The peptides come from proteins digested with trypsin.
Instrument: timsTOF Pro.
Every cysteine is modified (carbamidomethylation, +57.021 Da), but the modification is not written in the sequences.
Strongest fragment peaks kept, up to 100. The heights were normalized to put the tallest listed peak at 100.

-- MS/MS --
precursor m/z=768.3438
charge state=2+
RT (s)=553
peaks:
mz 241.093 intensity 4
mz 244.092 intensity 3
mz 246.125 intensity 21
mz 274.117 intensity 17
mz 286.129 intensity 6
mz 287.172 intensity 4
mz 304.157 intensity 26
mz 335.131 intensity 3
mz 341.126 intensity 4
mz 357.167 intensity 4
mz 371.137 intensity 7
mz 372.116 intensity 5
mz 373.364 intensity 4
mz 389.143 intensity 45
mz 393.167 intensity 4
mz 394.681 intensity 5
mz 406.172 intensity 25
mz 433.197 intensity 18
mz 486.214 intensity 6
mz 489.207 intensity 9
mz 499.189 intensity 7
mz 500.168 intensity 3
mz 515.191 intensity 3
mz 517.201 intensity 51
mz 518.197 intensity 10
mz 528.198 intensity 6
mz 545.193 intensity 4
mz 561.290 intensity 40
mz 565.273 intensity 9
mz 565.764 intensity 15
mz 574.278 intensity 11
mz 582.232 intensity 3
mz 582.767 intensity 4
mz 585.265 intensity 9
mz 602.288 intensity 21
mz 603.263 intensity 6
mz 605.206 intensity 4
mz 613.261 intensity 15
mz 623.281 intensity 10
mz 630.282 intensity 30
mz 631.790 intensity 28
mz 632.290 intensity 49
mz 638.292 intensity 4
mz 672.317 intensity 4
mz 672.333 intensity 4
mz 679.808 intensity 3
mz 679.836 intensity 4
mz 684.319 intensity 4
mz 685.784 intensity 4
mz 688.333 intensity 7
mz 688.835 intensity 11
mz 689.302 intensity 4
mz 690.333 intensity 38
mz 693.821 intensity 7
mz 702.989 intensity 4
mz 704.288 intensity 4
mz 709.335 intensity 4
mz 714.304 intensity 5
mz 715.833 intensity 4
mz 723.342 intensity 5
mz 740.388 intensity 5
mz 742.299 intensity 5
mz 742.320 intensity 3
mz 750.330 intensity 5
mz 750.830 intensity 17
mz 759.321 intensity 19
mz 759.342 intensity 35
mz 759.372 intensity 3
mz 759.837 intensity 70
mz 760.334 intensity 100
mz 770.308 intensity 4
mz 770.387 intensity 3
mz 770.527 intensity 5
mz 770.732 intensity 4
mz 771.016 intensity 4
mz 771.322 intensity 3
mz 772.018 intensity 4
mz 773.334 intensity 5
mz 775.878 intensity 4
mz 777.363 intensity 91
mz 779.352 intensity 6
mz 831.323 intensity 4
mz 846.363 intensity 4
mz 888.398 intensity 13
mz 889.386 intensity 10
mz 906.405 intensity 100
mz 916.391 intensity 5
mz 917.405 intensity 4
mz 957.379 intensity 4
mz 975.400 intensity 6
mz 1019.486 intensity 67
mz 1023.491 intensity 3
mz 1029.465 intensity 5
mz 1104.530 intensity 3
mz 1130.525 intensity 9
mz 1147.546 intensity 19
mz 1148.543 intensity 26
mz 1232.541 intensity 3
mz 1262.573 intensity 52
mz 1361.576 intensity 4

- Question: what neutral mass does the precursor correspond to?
  In daltons, 1534.673, from (m/z − 1.00728) × 2.

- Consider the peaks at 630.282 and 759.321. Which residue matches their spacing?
  They sit 129.039 apart, and that matches glutamate (E) (residue mass 129.043).

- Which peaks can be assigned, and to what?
  y_2 +ER 304.157 | y_3 +E 433.197 | y_4 +K 561.290 | y_5 +E 690.333 | y_6 +S 777.363 | y_7 +E 906.405 | y_8 +L 1019.486 | y_9 +Q 1147.546 | y_9^2 574.278 | y_10 +D 1262.573 | y_10^2 631.790 | y_11^2 +L 688.333 | b_2 +CL 274.117 | b_3 +D 389.143 | b_4 +Q 517.201 | b_5 +L 630.282 | b_6 +E 759.321 | b_7 +S 846.363 | b_8 +E 975.400 | b_10 +KE 1232.541 | b_11 +E 1361.576 | y_5-H2O 672.333 | y_6-NH3 760.334 | y_7-H2O 888.398 | y_7-NH3 889.386 | y_9-NH3 1130.525 | y_9-H2O^2 565.273 | y_9-NH3^2 565.764 | y_10-NH3^2 623.281 | y_11-NH3^2 679.808 | b_3-H2O 371.137 | b_4-H2O 499.189 | b_4-NH3 500.168 | b_5-NH3 613.261 | b_6-NH3 742.299 | b_8-H2O 957.379 | a_2 246.125 | a_4 489.207 | a_5 602.288 | precursor-H2O^2 759.342 | precursor-NH3^2 759.837 | DQ internal 244.092 | DQLE internal 486.214 | y_11^2 M+1 688.835 | y_9 M+1 1148.543

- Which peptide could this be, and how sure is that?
    CLDQLESEKEER - near certain, 99%

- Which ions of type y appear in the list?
  y2, y3, y4, y5, y6, y7, y8, y9, y10 and y11.

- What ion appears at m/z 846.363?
  The annotation at m/z 846.363 is b_7, which stands for the first 7 residues (CLDQLES), charge 1+.

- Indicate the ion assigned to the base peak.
  Ion: y_7. m/z: 906.405. Corresponds to the last 7 residues (ESEKEER), charge 1+.